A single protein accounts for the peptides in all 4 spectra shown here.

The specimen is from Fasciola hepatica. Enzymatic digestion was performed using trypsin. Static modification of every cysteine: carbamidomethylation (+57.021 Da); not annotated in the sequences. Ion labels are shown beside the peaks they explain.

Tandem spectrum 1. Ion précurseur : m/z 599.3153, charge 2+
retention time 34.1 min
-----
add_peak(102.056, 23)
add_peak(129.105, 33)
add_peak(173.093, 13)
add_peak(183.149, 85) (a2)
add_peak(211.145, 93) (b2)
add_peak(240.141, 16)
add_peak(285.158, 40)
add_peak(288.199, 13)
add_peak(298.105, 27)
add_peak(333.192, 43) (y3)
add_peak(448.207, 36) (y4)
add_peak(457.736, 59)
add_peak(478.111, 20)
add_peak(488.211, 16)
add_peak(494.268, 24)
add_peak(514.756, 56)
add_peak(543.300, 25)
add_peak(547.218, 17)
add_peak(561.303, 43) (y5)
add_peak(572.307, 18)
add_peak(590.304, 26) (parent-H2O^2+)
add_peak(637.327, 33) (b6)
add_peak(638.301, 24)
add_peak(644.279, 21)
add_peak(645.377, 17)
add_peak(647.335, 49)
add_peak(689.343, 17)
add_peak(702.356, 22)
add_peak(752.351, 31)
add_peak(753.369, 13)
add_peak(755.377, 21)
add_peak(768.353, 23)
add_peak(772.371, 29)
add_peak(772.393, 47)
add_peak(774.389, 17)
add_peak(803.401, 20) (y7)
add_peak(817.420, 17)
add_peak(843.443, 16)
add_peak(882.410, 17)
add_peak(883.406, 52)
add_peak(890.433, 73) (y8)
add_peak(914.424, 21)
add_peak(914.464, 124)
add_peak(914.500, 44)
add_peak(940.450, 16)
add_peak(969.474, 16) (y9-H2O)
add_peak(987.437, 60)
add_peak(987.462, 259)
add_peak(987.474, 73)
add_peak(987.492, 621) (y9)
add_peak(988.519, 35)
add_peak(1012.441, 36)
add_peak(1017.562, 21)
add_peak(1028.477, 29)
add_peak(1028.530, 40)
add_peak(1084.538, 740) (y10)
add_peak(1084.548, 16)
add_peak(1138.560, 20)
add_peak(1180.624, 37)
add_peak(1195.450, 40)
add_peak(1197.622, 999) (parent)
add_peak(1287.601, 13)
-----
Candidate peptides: {"IPPSNQIDASR": "99%"}

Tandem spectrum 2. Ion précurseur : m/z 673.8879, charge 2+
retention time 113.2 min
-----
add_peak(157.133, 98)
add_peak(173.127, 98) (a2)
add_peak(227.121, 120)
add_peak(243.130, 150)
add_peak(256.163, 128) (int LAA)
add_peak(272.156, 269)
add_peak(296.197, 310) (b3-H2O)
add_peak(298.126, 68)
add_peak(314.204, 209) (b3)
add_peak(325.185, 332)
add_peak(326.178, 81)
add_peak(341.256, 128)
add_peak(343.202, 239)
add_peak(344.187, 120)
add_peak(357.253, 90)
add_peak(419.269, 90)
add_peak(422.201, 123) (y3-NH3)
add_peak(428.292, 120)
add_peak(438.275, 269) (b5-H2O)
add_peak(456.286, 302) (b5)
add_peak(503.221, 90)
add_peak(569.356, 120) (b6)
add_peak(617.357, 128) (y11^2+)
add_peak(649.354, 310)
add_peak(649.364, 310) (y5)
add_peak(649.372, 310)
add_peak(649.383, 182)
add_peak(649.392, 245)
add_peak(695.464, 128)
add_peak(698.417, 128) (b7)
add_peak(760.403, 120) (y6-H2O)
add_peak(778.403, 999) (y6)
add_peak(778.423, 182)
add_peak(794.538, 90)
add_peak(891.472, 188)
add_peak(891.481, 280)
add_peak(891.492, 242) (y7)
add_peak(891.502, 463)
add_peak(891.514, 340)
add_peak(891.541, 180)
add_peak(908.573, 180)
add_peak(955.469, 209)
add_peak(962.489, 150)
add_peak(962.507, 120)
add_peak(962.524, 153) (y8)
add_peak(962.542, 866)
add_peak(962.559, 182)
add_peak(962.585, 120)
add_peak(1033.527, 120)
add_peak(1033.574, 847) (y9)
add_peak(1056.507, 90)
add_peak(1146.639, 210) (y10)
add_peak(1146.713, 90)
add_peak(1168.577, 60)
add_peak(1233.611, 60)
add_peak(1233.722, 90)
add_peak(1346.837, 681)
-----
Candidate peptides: {"LSLAAIEPLTYR": "99%"}

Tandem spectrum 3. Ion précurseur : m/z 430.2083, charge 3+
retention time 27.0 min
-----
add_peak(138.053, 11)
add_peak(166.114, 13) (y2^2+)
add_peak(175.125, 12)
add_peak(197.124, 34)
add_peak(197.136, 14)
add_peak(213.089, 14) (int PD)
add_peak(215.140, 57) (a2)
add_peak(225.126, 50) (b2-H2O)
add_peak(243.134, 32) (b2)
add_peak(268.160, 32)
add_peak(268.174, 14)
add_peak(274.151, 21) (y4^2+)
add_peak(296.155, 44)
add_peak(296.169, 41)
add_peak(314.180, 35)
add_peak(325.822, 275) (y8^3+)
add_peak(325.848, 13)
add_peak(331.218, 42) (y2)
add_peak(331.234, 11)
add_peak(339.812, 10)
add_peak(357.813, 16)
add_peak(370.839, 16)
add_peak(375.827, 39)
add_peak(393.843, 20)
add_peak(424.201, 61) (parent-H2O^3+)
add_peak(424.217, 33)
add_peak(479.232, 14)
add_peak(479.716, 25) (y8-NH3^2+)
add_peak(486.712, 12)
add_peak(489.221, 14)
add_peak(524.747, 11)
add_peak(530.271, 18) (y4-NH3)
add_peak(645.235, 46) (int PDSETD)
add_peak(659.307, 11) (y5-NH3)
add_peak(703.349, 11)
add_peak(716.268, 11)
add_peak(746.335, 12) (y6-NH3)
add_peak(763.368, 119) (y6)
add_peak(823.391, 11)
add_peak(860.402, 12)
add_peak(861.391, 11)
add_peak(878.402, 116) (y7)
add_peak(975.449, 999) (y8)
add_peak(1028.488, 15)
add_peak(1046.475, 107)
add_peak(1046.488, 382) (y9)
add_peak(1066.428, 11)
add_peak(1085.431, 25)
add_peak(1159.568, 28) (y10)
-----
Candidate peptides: {"ELAPDSETDRR": "99%"}

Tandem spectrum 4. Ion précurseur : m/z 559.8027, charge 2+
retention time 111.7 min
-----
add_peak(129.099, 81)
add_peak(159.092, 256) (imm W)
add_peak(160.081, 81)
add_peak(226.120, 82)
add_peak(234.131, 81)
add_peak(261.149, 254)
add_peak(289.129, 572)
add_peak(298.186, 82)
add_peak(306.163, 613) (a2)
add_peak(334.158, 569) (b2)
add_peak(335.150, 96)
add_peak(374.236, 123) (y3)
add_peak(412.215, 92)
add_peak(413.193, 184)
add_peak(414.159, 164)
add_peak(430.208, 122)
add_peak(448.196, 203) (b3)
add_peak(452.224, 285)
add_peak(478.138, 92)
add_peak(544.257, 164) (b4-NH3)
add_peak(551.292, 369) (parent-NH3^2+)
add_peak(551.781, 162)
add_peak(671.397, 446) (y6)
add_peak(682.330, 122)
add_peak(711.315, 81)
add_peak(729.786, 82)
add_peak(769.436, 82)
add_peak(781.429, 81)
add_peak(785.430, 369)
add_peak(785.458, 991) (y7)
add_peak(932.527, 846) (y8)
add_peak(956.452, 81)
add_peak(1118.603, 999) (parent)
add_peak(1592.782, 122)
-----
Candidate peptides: {"WFNLPSLNK": "95%"}

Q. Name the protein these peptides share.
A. Band 3 anion transport protein (D915_000149, A0A4E0S3J3).

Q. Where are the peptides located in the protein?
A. ELAPDSETDRR (356-366), LSLAAIEPLTYR (411-422), IPPSNQIDASR (688-698), WFNLPSLNK (699-707).

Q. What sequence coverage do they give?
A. They cover 4% of the protein, 43 of its 1015 residues.